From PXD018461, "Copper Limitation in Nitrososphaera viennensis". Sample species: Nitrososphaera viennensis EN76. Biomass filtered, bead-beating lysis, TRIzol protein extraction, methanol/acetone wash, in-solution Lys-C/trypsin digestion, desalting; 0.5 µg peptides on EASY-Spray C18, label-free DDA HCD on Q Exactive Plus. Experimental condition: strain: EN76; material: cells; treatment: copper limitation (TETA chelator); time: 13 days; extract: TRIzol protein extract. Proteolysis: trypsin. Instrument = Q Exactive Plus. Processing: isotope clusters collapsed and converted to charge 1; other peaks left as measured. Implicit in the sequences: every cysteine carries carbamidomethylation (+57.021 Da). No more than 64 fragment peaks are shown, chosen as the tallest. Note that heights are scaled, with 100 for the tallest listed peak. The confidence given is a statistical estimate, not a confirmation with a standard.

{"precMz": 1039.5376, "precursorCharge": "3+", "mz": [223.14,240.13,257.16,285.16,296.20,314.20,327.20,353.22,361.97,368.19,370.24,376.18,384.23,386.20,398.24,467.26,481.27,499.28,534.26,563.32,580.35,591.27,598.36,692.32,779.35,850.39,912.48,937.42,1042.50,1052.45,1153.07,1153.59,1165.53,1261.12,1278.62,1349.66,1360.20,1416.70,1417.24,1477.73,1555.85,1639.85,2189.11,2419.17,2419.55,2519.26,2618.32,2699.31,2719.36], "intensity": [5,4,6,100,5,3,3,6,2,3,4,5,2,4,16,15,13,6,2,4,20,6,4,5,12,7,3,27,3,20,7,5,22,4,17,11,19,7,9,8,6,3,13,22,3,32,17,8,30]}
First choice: ANVITVVDDGDVDKVVKAILDSASTGSAGDGK (99%)
PTMs: none
Monoisotopic mass: 3115.5885 Da
Precursor error: +0.8 ppm
Backbone bonds with an ion: 17 of 31
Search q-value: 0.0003
Protein: Nitrogen regulatory protein P-II (NVIE_013340, A0A060HPU0)
Location: 61-92
Organism: Nitrososphaera viennensis
Precursor neutral mass: 3115.591 Da
Residues the ladder does not order: A1-V3, V7-D8, D9-V16, S27-A28, G29-K32
Peaks accounted for: 285.16 [b3], 2519.26 [y26], 2719.36 [y28], 937.42 [y11], 1165.53 [y13], 1052.45 [y12], 580.35 [b6-H2O], 1360.20 [y28 2+], 1278.62 [y14], 2618.32 [y27], 398.24 [b4], 481.27 [b5-H2O], 779.35 [y9], 1349.66 [y15], 1477.73 [y16], 1153.07 [y24 2+], 1416.70 [y29 2+], 850.39 [y10], 499.28 [b5], 257.16 [a3], 591.27 [y7], 376.18 [y4], 692.32 [y8], 598.36 [b6], 370.24 [a4], 327.20 [internal-NVI], 1639.85 [b16], 534.26 [y6]